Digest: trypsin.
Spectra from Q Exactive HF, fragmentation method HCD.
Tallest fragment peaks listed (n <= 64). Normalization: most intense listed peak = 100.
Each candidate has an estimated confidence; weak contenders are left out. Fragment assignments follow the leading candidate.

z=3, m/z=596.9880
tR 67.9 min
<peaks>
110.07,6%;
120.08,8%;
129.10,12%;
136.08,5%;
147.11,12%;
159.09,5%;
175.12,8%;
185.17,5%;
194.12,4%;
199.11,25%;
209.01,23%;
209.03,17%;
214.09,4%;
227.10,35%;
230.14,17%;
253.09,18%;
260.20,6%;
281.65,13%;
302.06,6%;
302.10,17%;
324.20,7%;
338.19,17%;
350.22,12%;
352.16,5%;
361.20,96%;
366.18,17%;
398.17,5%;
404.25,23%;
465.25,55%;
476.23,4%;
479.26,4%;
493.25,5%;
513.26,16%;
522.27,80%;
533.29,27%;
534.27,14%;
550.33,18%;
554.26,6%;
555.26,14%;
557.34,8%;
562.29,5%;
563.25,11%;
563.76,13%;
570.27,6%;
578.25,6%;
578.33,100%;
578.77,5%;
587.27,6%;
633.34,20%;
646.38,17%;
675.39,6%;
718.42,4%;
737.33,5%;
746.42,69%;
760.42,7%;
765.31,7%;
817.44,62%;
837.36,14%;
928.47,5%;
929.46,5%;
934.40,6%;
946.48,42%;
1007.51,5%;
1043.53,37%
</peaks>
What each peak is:
immonium H 110.07
y1-H2O+ 129.10
y1+ 147.11
a2+ 185.17
y4-NH3++ 194.12
int. PE-CO 199.11
int. PE 227.10
int. HD 253.09
y2+ 260.20
b6++ 338.19
b3+ 350.22
int. VHD 352.16
int. HDI 366.18
int. PEGN 398.17
y4+ 404.25
b4+ 465.25
y10-H2O++ 513.26
y10++ 522.27
y5+ 533.29
a5+ 550.33
b5+ 578.33
y6+ 646.38
b6+ 675.39
a7+ 718.42
b7+ 746.42
y7+ 760.42
y8+ 817.44
y9-H2O+ 928.47
y9-NH3+ 929.46
y9+ 946.48
y10+ 1043.53
Peptide candidates:
1. IVHDIPAPEGNLEGSLK | 0.99
Modifications: none | Molecular formula: C79H129N21O26 | Theoretical neutral mass: 1787.9418 Da | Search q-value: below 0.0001 | From protein: Elongation factor 4 (lepA, A0A3S6QQD7) | Residues: 185-201 | Species: Liquorilactobacillus hordei | Neutral mass: 1787.942 Da | Stretches of unproven order: I1-H3, G14-S15